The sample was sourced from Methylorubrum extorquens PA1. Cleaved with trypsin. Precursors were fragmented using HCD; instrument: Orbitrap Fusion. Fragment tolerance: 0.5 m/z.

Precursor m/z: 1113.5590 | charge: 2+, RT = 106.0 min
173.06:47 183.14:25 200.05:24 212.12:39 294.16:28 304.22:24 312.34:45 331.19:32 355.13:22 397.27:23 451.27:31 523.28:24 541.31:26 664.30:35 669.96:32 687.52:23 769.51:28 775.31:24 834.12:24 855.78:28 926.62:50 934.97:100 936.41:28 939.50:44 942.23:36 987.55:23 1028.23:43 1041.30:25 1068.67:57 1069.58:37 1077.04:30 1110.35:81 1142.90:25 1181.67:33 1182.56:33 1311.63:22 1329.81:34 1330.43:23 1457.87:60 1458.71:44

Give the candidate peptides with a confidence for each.
ATGEPLTVEFLEFQNVFER [near certain, 99%]

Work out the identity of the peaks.
  304.22 y2+
  451.27 y3+
  664.30 y5+
  939.50 y7+
  1068.67 y8+
  1181.67 y9+
  1457.87 y11+
  934.97 y15++
  173.06 b2+
  769.51 b8+
  775.31 y6-NH3+
  1311.63 y10-NH3+
  212.12 b3-H2O+
  331.19 a4+
  541.31 a6+
  1069.58 y8+ isotope
  1458.71 y11+ isotope

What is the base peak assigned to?
The peak at m/z 934.97 is assigned to y15++, which represents the last 15 residues (PLTVEFLEFQNVFER), charge 2+.

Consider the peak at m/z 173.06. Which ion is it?
m/z 173.06 is identified as b2+, representing the first 2 residues (AT), charge 1+.

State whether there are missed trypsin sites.
There are none.